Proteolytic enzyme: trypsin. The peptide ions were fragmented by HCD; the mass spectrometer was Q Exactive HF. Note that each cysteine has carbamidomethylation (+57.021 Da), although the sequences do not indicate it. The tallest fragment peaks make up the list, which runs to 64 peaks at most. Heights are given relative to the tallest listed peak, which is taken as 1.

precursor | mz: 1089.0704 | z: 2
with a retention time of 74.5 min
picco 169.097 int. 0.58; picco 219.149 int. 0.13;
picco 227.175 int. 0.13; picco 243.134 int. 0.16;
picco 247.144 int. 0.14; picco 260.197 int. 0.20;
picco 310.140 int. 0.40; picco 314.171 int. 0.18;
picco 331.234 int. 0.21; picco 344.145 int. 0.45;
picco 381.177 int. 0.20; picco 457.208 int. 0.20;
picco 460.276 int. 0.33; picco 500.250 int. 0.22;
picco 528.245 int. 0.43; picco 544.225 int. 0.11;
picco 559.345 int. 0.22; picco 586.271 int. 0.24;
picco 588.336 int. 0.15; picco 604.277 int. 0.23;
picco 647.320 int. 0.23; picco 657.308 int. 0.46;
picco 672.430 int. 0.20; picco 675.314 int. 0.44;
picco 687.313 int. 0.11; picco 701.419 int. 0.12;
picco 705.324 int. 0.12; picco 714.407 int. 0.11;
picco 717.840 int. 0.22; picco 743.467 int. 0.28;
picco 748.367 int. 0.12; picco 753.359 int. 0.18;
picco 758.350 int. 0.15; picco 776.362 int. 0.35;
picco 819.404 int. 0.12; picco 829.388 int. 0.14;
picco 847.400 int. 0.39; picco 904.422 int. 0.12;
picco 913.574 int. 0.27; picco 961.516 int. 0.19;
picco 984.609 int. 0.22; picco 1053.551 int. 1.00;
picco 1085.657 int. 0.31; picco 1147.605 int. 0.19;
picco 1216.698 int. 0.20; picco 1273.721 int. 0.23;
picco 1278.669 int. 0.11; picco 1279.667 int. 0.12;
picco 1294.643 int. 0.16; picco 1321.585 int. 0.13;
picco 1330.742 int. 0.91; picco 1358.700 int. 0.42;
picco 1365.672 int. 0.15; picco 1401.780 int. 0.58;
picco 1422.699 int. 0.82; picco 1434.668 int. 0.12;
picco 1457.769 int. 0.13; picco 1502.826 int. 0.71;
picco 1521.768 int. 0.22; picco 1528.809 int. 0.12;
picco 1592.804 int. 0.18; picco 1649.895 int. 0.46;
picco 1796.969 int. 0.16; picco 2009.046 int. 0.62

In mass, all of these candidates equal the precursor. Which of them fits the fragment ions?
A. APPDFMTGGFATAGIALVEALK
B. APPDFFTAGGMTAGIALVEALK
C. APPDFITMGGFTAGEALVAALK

The answer is B. Looking at matched b and y ions, we get 18 for A, 27 for B and 9 for C.

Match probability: 0.99
Fragment ions:
  169.097 b2
  260.197 y2
  310.140 int. PPD
  314.171 int. EAL
  331.234 y3
  381.177 b4
  457.208 int. PPDF
  460.276 y4
  500.250 a5
  528.245 b5
  559.345 y5
  604.277 int. PPDFF
  647.320 a6
  657.308 b6-18
  672.430 y6
  675.314 b6
  705.324 int. PPDFFT
  743.467 y7
  748.367 a7
  758.350 b7-18
  776.362 b7
  819.404 a8
  829.388 b8-18
  847.400 b8
  904.422 b9
  913.574 y9
  984.609 y10
  1053.551 y21^2+
  1085.657 y11
  1216.698 y12
  1273.721 y13
  1321.585 b14
  1330.742 y14
  1401.780 y15
  1434.668 b15
  1502.826 y16
  1649.895 y17
  1796.969 y18
  2009.046 y20